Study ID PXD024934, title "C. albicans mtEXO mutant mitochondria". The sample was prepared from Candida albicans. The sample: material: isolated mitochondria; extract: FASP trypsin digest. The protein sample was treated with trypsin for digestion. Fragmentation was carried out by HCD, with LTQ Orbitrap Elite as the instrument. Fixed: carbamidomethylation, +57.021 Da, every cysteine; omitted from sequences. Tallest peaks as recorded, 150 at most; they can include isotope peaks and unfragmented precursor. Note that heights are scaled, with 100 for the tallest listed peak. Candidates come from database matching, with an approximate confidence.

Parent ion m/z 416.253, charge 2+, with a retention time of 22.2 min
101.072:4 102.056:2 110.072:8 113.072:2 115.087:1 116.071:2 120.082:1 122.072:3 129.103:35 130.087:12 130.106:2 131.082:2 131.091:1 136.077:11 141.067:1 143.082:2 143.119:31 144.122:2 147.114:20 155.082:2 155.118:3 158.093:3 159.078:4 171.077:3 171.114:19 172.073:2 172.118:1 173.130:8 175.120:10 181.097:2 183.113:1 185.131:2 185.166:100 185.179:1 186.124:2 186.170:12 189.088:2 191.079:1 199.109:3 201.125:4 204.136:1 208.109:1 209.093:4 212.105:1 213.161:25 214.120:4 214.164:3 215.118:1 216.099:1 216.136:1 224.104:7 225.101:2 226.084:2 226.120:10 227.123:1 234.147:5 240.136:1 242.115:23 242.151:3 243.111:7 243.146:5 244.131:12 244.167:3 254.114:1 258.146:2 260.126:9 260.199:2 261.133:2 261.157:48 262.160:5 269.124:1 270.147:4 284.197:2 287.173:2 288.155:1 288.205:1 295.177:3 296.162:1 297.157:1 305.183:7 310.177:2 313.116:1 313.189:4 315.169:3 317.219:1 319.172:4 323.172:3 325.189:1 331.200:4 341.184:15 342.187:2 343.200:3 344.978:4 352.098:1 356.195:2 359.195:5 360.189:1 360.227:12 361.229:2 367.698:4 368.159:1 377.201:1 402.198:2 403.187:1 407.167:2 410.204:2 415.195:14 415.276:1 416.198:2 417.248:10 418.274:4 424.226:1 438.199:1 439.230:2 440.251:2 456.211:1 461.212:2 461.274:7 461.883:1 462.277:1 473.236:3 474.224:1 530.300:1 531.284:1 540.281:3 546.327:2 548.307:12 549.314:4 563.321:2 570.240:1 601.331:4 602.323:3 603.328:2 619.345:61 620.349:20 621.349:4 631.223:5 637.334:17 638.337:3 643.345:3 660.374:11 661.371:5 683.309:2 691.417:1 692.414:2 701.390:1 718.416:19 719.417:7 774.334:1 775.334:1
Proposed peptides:
1) IVASTVNK	0.99
PTMs: none | Chemical formula: C36H66N10O12 | Monoisotopic mass: 830.4862 Da | Intensity explained: 66% | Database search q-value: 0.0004 | Stretches of unproven order: none
Fragment matches: 185.166 a2 | 619.345 y6 | 261.157 y2 | 129.103 y1-H2O | 143.119 internal VA-CO | 213.161 b2 | 242.115 internal AST-H2O | 620.349 y6 M+1 | 147.114 y1 | 718.416 y7 | 171.114 internal VA | 548.307 y5 | 186.170 a2 M+1 | 360.227 y3 | 130.087 y1-NH3 | 244.131 y2-NH3 | 260.126 internal AST | 173.130 internal TV-CO | 719.417 y7 M+1 | 461.274 y4 | 262.160 y2 M+1 | 359.195 internal VAST | 243.146 y2-H2O | 621.349 y6 M+2 | 214.120 internal VN | 601.331 y6-H2O | 270.147 internal STV-H2O | 549.314 y5 M+1 | 159.078 internal AS | 201.125 internal TV | 602.323 y6-NH3 | 315.169 internal TVN | 343.200 y3-NH3 | 171.077 internal ST-H2O | 214.164 b2 M+1 | 130.106 y1-H2O M+1 | 189.088 internal ST | 361.229 y3 M+1 | 131.082 internal AS-CO | 144.122 internal VA-CO M+1 | 310.177 y6++ | 186.124 internal VN-CO | 284.197 b3 | 402.198 internal STVN | 603.328 y6-NH3 M+1 | 258.146 internal VAS | 172.118 internal VA M+1 | 288.155 internal STV | 240.136 internal VAS-H2O | 131.091 y1-NH3 M+1 | 183.113 internal TV-H2O | 701.390 y7-NH3 | 462.277 y4 M+1 | 141.067 internal AS-H2O | 297.157 internal TVN-H2O | 530.300 y5-H2O | 531.284 y5-NH3